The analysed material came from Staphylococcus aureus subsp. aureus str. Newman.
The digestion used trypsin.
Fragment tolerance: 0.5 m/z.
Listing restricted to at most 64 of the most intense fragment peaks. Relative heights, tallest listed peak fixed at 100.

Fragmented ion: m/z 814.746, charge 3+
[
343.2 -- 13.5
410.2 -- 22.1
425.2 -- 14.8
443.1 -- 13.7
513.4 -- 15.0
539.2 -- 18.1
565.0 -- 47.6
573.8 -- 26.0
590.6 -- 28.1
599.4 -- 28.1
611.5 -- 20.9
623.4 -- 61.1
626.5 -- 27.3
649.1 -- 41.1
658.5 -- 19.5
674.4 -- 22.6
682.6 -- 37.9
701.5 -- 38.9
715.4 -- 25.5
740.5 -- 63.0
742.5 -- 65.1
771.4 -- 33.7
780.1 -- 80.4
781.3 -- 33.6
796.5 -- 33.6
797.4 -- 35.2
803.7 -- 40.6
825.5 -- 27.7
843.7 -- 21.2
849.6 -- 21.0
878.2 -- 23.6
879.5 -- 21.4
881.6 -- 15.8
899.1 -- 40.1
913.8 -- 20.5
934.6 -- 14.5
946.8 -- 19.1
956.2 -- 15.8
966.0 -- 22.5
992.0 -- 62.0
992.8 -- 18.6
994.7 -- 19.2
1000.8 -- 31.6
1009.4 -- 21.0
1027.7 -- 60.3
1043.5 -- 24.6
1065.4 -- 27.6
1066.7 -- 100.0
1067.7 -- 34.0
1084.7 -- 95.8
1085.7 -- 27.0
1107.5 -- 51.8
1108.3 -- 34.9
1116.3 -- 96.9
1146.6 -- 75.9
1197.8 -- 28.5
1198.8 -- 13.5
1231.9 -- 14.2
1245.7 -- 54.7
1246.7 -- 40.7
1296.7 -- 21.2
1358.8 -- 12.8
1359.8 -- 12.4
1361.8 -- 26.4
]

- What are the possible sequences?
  {"EALENAGFNTVVIGDTANSEVVGK[+8.0142]": "99%"}

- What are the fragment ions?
  626.5 = y6 | 740.5 = y7 +N | 1027.7 = y10 +DTA | 1084.7 = y11 +G | 1197.8 = y12 +I | 599.4 = y12^2 | 1296.7 = y13 +V | 649.1 = y13^2 | 879.5 = y17^2 | 1000.8 = y20^2 +NAG | 1065.4 = y21^2 +E | 1146.6 = b11 | 1245.7 = b12 +V | 623.4 = b12^2 | 1358.8 = b13 +I | 1066.7 = b21^2 | 1116.3 = b22^2 +V | 590.6 = y12-H2O^2 | 934.6 = y19-H2O^2 | 1085.7 = y11 13C | 1198.8 = y12 13C | 1246.7 = b12 13C | 1359.8 = b13 13C

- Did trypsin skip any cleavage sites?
  Zero missed sites.

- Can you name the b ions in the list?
  b11, b12, b13, b21 and b22.

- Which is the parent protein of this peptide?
  Uncharacterized protein SAV1875 (SAV1875, P0A0K0), residues 23 to 46.